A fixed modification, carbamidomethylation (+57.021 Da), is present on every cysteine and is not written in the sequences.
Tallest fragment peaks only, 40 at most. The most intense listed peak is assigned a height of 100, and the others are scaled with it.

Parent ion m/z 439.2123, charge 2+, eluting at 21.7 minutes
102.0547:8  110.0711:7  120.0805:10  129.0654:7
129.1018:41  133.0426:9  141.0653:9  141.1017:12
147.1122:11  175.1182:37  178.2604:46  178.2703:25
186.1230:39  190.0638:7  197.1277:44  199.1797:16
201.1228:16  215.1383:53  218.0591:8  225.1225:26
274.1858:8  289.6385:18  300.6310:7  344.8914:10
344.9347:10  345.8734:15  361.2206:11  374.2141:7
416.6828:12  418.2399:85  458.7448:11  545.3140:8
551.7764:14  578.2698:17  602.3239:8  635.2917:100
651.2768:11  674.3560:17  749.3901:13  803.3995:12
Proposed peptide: ELGCGSVR
Estimated probability: 99%
Not ruled out: n/a
PTMs: only the fixed ones | Molecular formula: C34H60N12O13S | Matched intensity: 47% | Cleavages seen: 6 of 7 | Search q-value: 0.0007 | Order not fixed by the main ion series: E1-L2
Ion assignments: {"a1": 102.05, "imm C(cam)": 133.04, "y1": 175.12, "int. GC-CO": 190.06, "a2": 215.14, "int. GC": 218.06, "b2-H2O": 225.12, "y2": 274.19, "y5^2": 289.64, "y3": 361.22, "y4": 418.24, "y5": 578.27, "y6": 635.29}

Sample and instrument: Sample details: organism: Papio (baboon). Proteolysis was carried out with trypsin. Instrument: Orbitrap Fusion Lumos (fragmentation by HCD).